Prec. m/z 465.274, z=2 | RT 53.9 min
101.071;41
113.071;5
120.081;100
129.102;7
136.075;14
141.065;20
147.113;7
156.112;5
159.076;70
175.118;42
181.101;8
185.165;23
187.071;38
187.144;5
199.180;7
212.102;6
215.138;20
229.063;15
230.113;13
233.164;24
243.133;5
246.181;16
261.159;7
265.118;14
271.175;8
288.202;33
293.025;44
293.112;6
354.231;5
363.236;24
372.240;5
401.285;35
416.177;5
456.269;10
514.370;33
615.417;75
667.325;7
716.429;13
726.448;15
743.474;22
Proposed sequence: DAQTLIIR
How sure: 99%
Other contenders: n/a
Modified residues: none
Molecular formula: C40H72N12O13
Theoretical neutral mass: 928.5342 Da
Share of listed intensity explained: 59%
Bonds covered: 6 of 7
Annotation:
101.071	imm Q
159.076	a2
175.118	y1
187.071	b2
187.144	TL-28 internal
212.102	QT-18 internal
215.138	TL internal
230.113	QT internal
271.175	y2-17
288.202	y2
363.236	y6-18^2
372.240	y6^2
401.285	y3
416.177	b4
456.269	prec-18^2
514.370	y4
615.417	y5
726.448	y6-17
743.474	y6

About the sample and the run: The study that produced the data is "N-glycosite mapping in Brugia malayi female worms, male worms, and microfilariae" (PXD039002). The sample is from Brugia malayi. Conditions of this sample: material: whole worms; time: adult female; treatment: PNGase F deglycosylation in 18O water; extract: total tryptic peptides (no enrichment). Proteins were subjected to digestion with trypsin. Setup: Q Exactive, HCD.